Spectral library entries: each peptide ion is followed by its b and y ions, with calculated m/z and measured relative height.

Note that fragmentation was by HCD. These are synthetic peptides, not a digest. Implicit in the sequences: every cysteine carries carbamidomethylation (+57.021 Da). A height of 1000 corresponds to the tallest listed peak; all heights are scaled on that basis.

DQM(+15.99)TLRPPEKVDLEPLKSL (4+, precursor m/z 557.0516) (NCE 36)
132.102: 370 = y1; 219.134: 690 = y2; 244.093: 750 = b2; 279.186: 670 = y5++; 347.229: 510 = y3;
381.184: 80 = b6++; 391.128: 110 = b3; 437.896: 10 = b11+++; 460.313: 90 = y4; 488.948: 20 = y13+++;
492.176: 30 = b4; 513.933: 10 = b13+++; 540.982: 60 = y14+++; 557.366: 1000 = y5; 571.345: 20 = y10++;
578.677: 80 = y15+++; 606.806: 20 = b10++; 612.359: 210 = y16+++; 656.340: 40 = b11++; 661.371: 170 = y17+++;
684.393: 30 = y12++; 686.408: 90 = y6; 732.919: 70 = y13++; 761.361: 80 = b6; 770.395: 20 = b13++;
799.492: 40 = y7; 867.512: 20 = y15++; 914.519: 80 = y8; 1013.588: 20 = y9

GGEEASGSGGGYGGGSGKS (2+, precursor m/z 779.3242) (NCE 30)
115.050: 180 = b2; 234.145: 60 = y2; 244.093: 380 = b3; 291.166: 110 = y3; 373.135: 270 = b4;
378.198: 90 = y4; 435.220: 100 = y5; 444.173: 190 = b5; 492.241: 150 = y6; 531.205: 110 = b6;
549.263: 370 = y7; 588.226: 40 = b7; 675.258: 50 = b8; 712.326: 140 = y8; 769.348: 180 = y9;
826.369: 160 = y10; 883.390: 500 = y11; 970.422: 350 = y12; 1027.444: 810 = y13; 1114.476: 1000 = y14;
1185.513: 420 = y15; 1314.556: 80 = y16

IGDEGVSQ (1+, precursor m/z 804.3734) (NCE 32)
147.076: 240 = y1; 171.113: 100 = b2; 234.108: 950 = y2; 286.140: 1000 = b3; 333.177: 150 = y3;
390.198: 140 = y4; 415.182: 210 = b4; 472.204: 280 = b5; 571.272: 240 = b6

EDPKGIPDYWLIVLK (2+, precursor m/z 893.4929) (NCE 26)
147.113: 20 = y1; 260.197: 60 = y2; 359.265: 50 = y3; 470.225: 10 = b4; 472.349: 20 = y4;
527.246: 40 = b5; 640.330: 220 = b6; 657.822: 50 = b11++; 714.364: 40 = b12++; 722.932: 20 = y12++;
763.898: 20 = b13++; 771.458: 1000 = y13++; 828.972: 20 = y14++; 852.410: 10 = b8; 934.576: 30 = y7;
1015.473: 10 = b9; 1146.656: 480 = y9; 1259.740: 20 = y10; 1314.636: 20 = b11; 1316.761: 110 = y11;
1427.721: 10 = b12; 1526.789: 20 = b13

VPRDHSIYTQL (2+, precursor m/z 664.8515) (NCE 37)
132.102: 180 = y1; 197.128: 210 = b2; 260.160: 200 = y2; 303.161: 210 = b5++; 346.677: 1000 = b6++;
353.230: 80 = b3; 361.208: 70 = y3; 403.219: 550 = b7++; 468.257: 280 = b4; 484.751: 250 = b8++;
535.275: 100 = b9++; 605.315: 320 = b5; 637.356: 60 = y5; 692.347: 650 = b6; 805.432: 830 = b7;
968.495: 400 = b8; 1069.542: 100 = b9

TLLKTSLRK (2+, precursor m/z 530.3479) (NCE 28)
147.113: 70 = y1; 215.139: 780 = b2; 303.214: 20 = y2; 328.223: 160 = b3; 366.740: 180 = y6++;
416.298: 30 = y3; 423.282: 870 = y7++; 456.318: 30 = b4; 457.295: 190 = b8++; 479.824: 170 = y8++;
503.330: 190 = y4; 557.366: 60 = b5; 604.378: 1000 = y5; 644.398: 20 = b6; 732.473: 770 = y6;
845.557: 670 = y7; 913.583: 30 = b8

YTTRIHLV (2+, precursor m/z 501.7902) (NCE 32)
118.086: 50 = y1; 231.170: 200 = y2; 265.118: 60 = b2; 368.229: 60 = y3; 386.709: 710 = b6++;
420.259: 50 = y7++; 443.251: 240 = b7++; 481.313: 20 = y4; 522.267: 170 = b4; 635.351: 210 = b5;
637.414: 20 = y5; 738.462: 280 = y6; 772.410: 1000 = b6; 839.510: 290 = y7; 885.494: 20 = b7

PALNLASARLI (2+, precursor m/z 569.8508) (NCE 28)
169.097: 690 = b2; 245.186: 28 = y2; 282.181: 338 = b3; 396.224: 338 = b4; 401.287: 56 = y3;
447.761: 155 = b9++; 472.324: 99 = y4; 485.806: 28 = y9++; 504.303: 183 = b10++; 509.308: 253 = b5;
559.356: 479 = y5; 580.345: 99 = b6; 630.393: 1000 = y6; 667.377: 14 = b7; 743.477: 352 = y7;
857.520: 605 = y8; 894.516: 28 = b9; 970.604: 479 = y9; 1041.641: 197 = y10

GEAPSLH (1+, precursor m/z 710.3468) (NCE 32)
156.077: 1000 = y1; 187.071: 120 = b2; 258.108: 140 = b3; 269.161: 280 = y2; 356.193: 120 = y3;
442.193: 100 = b5; 453.246: 990 = y4; 524.283: 310 = y5; 555.277: 140 = b6

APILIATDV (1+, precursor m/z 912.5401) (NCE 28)
169.097: 60 = b2; 233.113: 20 = y2; 282.181: 360 = b3; 334.161: 70 = y3; 395.265: 1000 = b4;
405.198: 40 = y4; 508.349: 680 = b5; 518.282: 70 = y5; 579.386: 370 = b6; 631.366: 60 = y6;
680.434: 90 = b7; 795.461: 160 = b8; 841.503: 10 = y8